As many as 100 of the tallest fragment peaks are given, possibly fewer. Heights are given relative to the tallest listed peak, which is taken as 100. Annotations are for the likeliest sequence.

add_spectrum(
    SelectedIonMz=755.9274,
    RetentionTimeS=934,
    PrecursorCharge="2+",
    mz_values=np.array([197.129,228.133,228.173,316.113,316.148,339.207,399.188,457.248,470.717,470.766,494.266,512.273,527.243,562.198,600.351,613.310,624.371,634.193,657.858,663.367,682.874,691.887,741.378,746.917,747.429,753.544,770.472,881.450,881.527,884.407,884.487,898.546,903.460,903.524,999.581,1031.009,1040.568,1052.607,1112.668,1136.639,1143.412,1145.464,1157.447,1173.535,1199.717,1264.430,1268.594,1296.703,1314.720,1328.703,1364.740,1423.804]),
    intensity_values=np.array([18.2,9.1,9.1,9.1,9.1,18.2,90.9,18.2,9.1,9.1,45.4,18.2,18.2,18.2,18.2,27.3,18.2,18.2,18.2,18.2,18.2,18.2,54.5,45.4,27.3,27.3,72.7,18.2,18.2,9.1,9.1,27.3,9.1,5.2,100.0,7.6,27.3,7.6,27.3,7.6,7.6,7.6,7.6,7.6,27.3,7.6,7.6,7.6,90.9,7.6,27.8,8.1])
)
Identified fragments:
197.129,b2
316.148,DSI internal
399.188,b4
494.266,b5-H2O
512.273,b5
600.351,y11^2
613.310,b6
624.371,PIADKV internal
657.858,y12^2
682.874,b13^2
741.378,b7
746.917,precursor-H2O^2
747.429,precursor-NH3^2
770.472,y7
898.546,y8
999.581,y9
1112.668,y10
1199.717,y11
1296.703,y12-H2O
1314.720,y12
1364.740,b13
Match: PVDSITQPIADKVK
Confidence in the match: 99%
Modified residues: none
Molecular formula: C67H115N17O22
Monoisotopic mass: 1509.8403 Da
Mass error: -0.0 ppm
Matched intensity: 67%
Bond coverage: 7 of 13
Order not fixed by the main ion series: P1-V2, P8-V13

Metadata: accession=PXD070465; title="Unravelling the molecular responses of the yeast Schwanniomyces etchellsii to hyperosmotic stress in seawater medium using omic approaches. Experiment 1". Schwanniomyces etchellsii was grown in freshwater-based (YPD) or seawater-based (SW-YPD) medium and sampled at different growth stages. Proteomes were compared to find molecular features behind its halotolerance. Sample conditions: organism: Schwanniomyces etchellsii; strain: CECT 11406; material: yeast cells. Proteolysis: trypsin. What were the spectra measured on? TripleTOF 6600+.